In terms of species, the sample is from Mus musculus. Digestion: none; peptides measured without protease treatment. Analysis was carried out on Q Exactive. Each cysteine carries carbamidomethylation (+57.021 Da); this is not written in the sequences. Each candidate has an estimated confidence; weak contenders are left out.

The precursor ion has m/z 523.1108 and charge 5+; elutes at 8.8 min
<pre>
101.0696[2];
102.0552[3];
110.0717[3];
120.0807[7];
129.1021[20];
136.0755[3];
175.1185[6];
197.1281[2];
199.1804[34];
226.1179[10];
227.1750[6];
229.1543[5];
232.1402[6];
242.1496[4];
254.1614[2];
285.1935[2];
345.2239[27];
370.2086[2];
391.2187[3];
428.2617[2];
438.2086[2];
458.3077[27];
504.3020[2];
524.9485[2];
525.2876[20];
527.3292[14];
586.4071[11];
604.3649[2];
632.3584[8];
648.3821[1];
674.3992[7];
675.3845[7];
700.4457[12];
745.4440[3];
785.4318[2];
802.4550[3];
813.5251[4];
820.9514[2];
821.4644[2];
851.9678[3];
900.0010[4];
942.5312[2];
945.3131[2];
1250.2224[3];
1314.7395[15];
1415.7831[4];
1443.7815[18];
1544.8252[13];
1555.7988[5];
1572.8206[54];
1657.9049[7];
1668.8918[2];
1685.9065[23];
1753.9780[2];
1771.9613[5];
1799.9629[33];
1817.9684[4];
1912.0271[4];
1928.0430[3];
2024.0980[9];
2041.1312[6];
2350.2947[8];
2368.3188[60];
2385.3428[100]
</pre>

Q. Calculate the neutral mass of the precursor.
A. Subtract 1.00728 from the m/z and multiply the result by 5: 2610.518 Da.

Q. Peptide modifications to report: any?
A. None to report.

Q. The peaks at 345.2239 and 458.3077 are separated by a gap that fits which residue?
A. The residue mass of leucine or isoleucine (L/I) is 113.0841, which matches the gap of 113.0838.

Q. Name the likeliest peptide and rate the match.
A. IIPRHLQLAIRNDEELNKLLGR
Match confidence: confident, 99%

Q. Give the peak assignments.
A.
  2385.3428 y20
  2368.3188 y20-NH3
  199.1804 a2
  458.3077 y4
  345.2239 y3
  700.4457 y6
  586.4071 y5
  632.3584 internal PRHLQ
  227.1750 b2
  232.1402 y2
  175.1185 y1
  242.1496 internal LQ
  813.5251 y7
  900.0010 b15++
  102.0552 E immonium
  745.4440 internal PRHLQL
  110.0717 H immonium
  391.2187 internal PRH
  254.1614 internal PR
  101.0696 Q immonium
  504.3020 internal IPRH
  1753.9780 y15
  285.1935 y5-NH3++
  820.9514 y14++
  785.4318 y13++

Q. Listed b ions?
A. b2 and b15.

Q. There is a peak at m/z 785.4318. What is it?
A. The ion observed at m/z 785.4318 is y13++. It represents the last 13 residues (IRNDEELNKLLGR), charge 2+.

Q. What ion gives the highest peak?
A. m/z 2385.3428: y20, the last 20 residues (PRHLQLAIRNDEELNKLLGR), charge 1+.